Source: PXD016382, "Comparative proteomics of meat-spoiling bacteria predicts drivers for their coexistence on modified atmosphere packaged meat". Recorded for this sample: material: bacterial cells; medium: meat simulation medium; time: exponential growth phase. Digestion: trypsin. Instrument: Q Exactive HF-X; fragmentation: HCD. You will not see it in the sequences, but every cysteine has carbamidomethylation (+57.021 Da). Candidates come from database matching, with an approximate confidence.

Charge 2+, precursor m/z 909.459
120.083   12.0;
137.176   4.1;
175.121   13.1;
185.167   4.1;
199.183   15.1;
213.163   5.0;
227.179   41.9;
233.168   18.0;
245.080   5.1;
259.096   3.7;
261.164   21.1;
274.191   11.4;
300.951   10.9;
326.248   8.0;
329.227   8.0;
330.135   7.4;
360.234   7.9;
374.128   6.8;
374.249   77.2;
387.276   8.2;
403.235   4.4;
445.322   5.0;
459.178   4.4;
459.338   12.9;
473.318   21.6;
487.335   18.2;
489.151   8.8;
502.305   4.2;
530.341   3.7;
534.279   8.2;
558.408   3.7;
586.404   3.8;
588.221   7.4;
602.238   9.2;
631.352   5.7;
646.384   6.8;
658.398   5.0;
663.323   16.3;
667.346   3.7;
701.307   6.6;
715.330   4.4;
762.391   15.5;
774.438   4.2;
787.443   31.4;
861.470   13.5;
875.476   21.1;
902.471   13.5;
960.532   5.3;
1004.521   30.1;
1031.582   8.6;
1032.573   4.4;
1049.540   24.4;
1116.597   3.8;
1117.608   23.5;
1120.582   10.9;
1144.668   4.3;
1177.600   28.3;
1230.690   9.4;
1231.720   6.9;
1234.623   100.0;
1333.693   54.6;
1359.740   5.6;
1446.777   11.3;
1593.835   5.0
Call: VDDEELLELVEMEVR
Estimated confidence: possible, 50%
Close rivals: VDDEELIELVEMEVR (possible, 50%)
I/L variants: identical fragment masses.
Measured neutral mass: 1816.903 Da
Interpreted peaks for the leading candidate: 175.121 y1; 274.191 y2; 330.135 b3; 403.235 y3; 459.178 b4; 489.151 internal-DDEE; 534.279 y4; 588.221 b5; 663.323 y5; 701.307 b6; 762.391 y6; 875.476 y7; 1004.521 y8; 1117.608 y9; 1230.690 y10; 1359.740 y11